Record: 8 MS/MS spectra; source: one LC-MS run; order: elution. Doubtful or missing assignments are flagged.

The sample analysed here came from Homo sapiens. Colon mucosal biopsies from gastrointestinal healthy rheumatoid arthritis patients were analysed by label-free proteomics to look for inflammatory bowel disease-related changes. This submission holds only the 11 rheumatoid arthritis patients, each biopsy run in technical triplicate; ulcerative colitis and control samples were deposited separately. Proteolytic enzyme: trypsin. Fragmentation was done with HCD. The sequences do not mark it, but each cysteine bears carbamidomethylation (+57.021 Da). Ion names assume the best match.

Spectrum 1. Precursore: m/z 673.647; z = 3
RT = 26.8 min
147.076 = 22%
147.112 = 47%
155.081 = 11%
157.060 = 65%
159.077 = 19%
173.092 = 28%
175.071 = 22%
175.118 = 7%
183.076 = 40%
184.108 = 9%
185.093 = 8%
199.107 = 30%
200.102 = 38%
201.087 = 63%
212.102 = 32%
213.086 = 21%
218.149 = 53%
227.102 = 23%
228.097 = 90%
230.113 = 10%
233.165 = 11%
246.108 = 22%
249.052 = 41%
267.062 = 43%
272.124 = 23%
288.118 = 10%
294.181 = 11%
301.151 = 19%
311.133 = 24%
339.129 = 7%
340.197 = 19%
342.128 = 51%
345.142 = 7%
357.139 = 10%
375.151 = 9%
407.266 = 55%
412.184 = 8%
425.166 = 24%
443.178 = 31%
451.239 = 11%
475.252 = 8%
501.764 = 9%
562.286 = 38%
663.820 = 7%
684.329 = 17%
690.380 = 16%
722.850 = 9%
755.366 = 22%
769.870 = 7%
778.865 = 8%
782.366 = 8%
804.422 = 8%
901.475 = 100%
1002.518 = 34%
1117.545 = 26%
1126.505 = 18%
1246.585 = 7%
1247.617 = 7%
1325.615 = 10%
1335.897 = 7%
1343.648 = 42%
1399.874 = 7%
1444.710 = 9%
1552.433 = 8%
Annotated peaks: y1 +K 147.112 | y2 +A 218.149 | y5 +GAE 475.252 | y6 +S 562.286 | y7 +K 690.380 | y8 +N 804.422 | y9 +P 901.475 | y9^2 451.239 | y10 +T 1002.518 | y10^2 501.764 | y11 +D 1117.545 | y12 +E 1246.585 | y13 +P 1343.648 | y14 +T 1444.710 | y14^2 722.850 | b2 +SS 175.071 | b3 +A 246.108 | b4 +E 375.151 | y13-H2O 1325.615 | y13-NH3^2 663.820 | b2-H2O 157.060 | b3-H2O 228.097 | b4-H2O 357.139 | a2 147.076 | internal-SA 159.077 | internal-AE-CO 173.092 | internal-AE-H2O 183.076 | internal-PN-CO 184.108 | internal-TP 199.107 | internal-AQ 200.102 | internal-AE 201.087 | internal-PN 212.102 | internal-PE 227.102 | internal-QT 230.113 | internal-AEA 272.124 | internal-SAE 288.118 | internal-AQT 301.151 | internal-PNK 340.197 | internal-PED 342.128 | internal-SGAE 345.142 | internal-TPED 443.178
Assignment: SSAEAQTPEDTPNKSGAEAK picked at isotope +1
How sure: 0.90

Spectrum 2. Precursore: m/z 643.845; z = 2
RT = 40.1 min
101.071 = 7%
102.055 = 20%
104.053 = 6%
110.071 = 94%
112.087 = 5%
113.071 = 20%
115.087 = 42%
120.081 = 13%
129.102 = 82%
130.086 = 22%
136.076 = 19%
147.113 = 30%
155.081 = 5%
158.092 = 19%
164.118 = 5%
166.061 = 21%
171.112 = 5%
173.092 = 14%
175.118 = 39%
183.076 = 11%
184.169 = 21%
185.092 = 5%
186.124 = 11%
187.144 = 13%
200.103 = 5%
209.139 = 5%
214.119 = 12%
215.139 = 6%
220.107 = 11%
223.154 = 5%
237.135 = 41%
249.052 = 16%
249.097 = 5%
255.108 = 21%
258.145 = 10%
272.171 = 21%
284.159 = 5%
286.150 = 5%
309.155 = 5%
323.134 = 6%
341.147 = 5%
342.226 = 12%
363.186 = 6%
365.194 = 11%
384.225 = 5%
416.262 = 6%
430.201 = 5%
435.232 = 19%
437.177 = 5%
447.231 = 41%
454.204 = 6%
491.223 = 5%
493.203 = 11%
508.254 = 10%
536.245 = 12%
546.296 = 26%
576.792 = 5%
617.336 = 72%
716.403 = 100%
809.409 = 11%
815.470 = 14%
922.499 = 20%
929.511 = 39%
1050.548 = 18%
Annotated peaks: y1 +R 175.118 | y5 447.231 | y6 +V 546.296 | y7 +A 617.336 | y8 +V 716.403 | y9 +V 815.470 | y1-NH3 158.092 | y5-NH3 430.201 | b2-H2O 183.076 | b4-H2O 454.204 | a1 102.055 | a2 173.092 | internal-VGT 258.145 | R-NH3 immonium 112.087
Assignment: EARN(deam)VVAVGTGGR
How sure: 0.45
Could also be: EARNVVAVGTGGR picked at isotope +1 (prob. 0.40); EAR(cit)NVVAVGTGGR (prob. 0.10)

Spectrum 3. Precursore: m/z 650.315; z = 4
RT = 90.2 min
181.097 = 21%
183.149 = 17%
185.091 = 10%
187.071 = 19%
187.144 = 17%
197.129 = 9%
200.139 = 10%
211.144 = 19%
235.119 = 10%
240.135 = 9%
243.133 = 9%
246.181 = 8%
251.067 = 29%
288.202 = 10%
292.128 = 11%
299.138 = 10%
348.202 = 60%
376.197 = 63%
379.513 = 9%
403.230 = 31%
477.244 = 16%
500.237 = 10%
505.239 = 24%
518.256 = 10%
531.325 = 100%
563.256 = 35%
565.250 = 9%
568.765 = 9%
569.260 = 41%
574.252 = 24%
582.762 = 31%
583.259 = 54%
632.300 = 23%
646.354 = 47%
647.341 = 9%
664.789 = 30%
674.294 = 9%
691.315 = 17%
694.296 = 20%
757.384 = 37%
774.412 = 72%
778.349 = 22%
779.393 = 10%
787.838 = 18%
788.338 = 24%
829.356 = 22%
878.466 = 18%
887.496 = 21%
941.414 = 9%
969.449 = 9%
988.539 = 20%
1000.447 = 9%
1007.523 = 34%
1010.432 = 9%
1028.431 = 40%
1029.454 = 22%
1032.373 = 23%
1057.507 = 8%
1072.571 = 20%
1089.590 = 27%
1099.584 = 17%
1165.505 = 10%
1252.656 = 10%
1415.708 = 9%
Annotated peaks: y4 531.325 | y5 +D 646.354 | y6 +Q 774.412 | y7 +I 887.496 | y8 +T 988.539 | y9 +T 1089.590 | y10 +Y 1252.656 | y11 +Y 1415.708 | y12^3 +H 518.256 | y6-NH3 757.384 | y9-NH3 1072.571 | b8-NH3 778.349 | b9-NH3 941.414 | b10-NH3 1028.431 | b11-NH3 1165.505 | b11-H2O^2 582.762 | b11-NH3^2 583.259 | b12-NH3^2 664.789 | internal-PS 185.091
Assignment: QGPGPSRDYSHYYTTIQDLRDK picked at isotope +1
How sure: 0.90

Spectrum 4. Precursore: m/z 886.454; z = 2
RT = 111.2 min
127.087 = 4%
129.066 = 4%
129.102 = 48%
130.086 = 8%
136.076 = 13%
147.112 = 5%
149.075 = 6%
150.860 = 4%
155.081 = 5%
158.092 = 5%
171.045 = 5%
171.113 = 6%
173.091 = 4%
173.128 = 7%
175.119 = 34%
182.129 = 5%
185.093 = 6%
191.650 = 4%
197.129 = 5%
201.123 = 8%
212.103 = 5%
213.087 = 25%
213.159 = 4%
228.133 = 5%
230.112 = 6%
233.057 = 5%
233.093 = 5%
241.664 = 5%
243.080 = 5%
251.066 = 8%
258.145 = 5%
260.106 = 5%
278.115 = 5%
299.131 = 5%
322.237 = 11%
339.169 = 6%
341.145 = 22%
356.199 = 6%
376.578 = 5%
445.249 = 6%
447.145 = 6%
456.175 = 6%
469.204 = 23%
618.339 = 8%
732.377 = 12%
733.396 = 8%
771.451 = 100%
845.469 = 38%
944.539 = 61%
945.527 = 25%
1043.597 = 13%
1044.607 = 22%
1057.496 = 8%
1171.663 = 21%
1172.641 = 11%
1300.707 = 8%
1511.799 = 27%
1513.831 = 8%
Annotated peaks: y1 +R 175.119 | y5 618.339 | y6 +N 732.377 | y7 +I 845.469 | y8 +V 944.539 | y9 +V 1043.597 | y10 +Q 1171.663 | y13 +PDQ 1511.799 | b2 +MQ 260.106 | y1-NH3 158.092 | b2-NH3 243.080 | internal-QPD 341.145 | internal-QPDQ 469.204 | y9 13C 1044.607
Assignment: MQPDQQVVINCAIVR picked at isotope +1
How sure: 0.90

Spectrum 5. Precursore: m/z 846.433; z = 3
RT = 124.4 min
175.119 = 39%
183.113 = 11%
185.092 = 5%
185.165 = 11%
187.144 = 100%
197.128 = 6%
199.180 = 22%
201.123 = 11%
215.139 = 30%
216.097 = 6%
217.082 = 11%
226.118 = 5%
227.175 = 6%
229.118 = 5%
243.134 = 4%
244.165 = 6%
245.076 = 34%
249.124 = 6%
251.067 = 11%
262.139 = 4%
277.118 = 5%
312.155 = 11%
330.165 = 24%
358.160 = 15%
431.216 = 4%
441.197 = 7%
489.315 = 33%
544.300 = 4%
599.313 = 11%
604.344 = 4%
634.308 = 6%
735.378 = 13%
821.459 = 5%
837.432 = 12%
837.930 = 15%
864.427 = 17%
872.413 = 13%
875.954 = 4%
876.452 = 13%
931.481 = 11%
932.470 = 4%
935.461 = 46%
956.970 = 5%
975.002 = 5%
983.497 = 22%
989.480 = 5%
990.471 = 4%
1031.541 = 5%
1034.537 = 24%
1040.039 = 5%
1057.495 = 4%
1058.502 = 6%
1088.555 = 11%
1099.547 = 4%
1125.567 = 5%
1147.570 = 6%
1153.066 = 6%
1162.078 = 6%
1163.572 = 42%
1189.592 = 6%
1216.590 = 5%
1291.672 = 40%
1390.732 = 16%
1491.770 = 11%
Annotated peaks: y1 +R 175.119 | y4 +SVK 489.315 | y5 +D 604.344 | y6 +M 735.378 | y7 +E 864.427 | y8 +A 935.461 | y9 +V 1034.537 | y10 +E 1163.572 | y11 +K 1291.672 | y12 +V 1390.732 | y13 +T 1491.770 | y16^2 +GTT 875.954 | y18^2 +SQ 983.497 | y19^2 +L 1040.039 | y21^2 +DE 1162.078 | b2 +TL 215.139 | b3 +D 330.165 | b16^2 837.432 | y17-NH3^2 931.481 | y19-NH3^2 1031.541 | y21-H2O^2 1153.066 | b2-H2O 197.128 | b3-H2O 312.155 | b4-H2O 441.197 | a2 187.144 | internal-LS-H2O 183.113 | internal-LS 201.123 | internal-SQ 216.097 | internal-DE-CO 217.082 | internal-LD 229.118 | internal-EL 243.134 | internal-DE 245.076 | internal-LDE 358.160 | b16^2 13C 837.930
Assignment: TLDELSQGTTTVKEVAEMDSVKR
How sure: 0.99

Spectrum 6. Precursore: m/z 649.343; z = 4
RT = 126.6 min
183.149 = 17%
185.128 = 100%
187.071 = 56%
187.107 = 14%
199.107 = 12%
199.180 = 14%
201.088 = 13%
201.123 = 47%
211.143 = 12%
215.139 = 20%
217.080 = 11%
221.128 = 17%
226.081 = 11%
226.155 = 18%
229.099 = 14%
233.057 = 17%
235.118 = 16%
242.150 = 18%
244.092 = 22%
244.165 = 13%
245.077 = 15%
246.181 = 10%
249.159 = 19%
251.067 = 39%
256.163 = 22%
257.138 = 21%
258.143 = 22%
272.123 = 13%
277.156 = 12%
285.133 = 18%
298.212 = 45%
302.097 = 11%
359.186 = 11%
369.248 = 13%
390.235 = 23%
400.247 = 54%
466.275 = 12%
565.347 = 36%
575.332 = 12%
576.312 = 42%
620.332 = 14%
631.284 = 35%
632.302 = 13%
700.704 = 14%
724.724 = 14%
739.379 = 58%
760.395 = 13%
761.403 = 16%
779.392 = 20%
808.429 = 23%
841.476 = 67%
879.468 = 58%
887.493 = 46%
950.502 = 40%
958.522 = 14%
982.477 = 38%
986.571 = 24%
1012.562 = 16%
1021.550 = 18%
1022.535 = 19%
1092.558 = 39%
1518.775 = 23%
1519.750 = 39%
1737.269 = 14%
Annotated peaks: y3 +YKR 466.275 | y4 +V 565.347 | y6 +NE 808.429 | y7 +A 879.468 | y8 +A 950.502 | y14 1518.775 | b2 +LA 185.128 | b3 +I 298.212 | b4 +A 369.248 | internal-ALG 242.150 | internal-GDA 244.092 | internal-AIA 256.163
Assignment: LAIALGDAVNHPTPMAAAANEVYKR picked at isotope +1
How sure: 0.65
Could also be: LAIALGDAVN(deam)HPTPMAAAANEVYKR (prob. 0.25)

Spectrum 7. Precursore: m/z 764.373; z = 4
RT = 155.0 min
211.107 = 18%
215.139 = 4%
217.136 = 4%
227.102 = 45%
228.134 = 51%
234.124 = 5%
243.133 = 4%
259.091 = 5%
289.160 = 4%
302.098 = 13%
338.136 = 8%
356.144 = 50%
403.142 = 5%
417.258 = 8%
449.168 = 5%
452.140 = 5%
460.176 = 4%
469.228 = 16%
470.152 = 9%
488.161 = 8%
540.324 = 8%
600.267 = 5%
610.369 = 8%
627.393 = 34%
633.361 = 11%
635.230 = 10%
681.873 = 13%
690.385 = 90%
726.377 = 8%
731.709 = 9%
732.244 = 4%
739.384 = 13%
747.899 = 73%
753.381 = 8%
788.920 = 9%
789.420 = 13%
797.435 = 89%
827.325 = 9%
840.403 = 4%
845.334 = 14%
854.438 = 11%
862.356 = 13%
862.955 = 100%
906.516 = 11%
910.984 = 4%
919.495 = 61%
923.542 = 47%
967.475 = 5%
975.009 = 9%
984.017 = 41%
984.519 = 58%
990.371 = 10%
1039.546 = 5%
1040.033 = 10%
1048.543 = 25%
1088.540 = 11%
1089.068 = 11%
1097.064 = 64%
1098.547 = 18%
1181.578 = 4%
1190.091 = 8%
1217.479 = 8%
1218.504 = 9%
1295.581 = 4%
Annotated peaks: y2 +NR 289.160 | y3 +K 417.258 | y5 +PL 627.393 | y8 +PAQ 923.542 | y9^2 +R 540.324 | y10^2 +W 633.361 | y11^2 +N 690.385 | y12^2 +D 747.899 | y13^2 +V 797.435 | y14^2 +M 862.955 | y15^2 +L 919.495 | y16^2 +E 984.017 | y17^2 +E 1048.543 | y18^2 +P 1097.064 | y18^3 731.709 | y20^2 +GE 1190.091 | b2 +LN 228.134 | b8 862.356 | y5-NH3 610.369 | y8-NH3 906.516 | y11-NH3^2 681.873 | y12-NH3^2 739.384 | y13-NH3^2 788.920 | y14-NH3^2 854.438 | y15-NH3^2 910.984 | y16-H2O^2 975.009 | y17-NH3^2 1040.033 | y18-NH3^2 1088.540 | y20-NH3^2 1181.578 | b2-NH3 211.107 | b8-NH3 845.334 | internal-EL-CO 215.139 | internal-EP 227.102 | internal-EL 243.133 | internal-EE 259.091 | internal-N(deam)GE 302.098 | internal-EPE-H2O 338.136 | internal-EPE 356.144 | internal-FN(deam)GE 449.168 | internal-PEEL 469.228 | internal-PEELM 600.267 | y13-NH3^2 13C 789.420 | y16^2 13C 984.519
Assignment: LNFN(deam)GEGEPEELMVDNWRPAQPLKNR
How sure: 0.99

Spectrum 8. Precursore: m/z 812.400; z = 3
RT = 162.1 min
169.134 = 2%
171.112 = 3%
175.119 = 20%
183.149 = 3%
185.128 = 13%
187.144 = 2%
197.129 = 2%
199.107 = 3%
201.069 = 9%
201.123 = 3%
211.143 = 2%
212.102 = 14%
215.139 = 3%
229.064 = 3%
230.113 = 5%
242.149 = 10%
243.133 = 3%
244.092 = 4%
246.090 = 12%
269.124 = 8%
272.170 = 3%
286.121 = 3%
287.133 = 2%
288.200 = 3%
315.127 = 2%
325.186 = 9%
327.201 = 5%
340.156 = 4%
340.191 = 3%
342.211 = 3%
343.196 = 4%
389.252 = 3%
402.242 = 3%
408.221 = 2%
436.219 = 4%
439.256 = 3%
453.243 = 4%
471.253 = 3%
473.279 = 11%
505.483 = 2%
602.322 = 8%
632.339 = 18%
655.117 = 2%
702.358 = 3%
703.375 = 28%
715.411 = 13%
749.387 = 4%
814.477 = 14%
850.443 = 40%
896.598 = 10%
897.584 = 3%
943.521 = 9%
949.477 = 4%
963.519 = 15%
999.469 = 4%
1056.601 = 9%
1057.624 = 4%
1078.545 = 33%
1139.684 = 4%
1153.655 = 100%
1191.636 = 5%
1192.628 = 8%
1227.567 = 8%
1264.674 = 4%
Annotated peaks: y1 +R 175.119 | y2 +L 288.200 | y3 +T 389.252 | y5 +NE 632.339 | y6 +A 703.375 | y7 +F 850.443 | y8 +I 963.519 | y9 +D 1078.545 | y10 +L 1191.636 | b2 +MN 246.090 | b2-NH3 229.064 | internal-QDA 315.127 | internal-PTK 327.201
Assignment: MNPTKQETQDALDIFANETLR
How sure: 0.99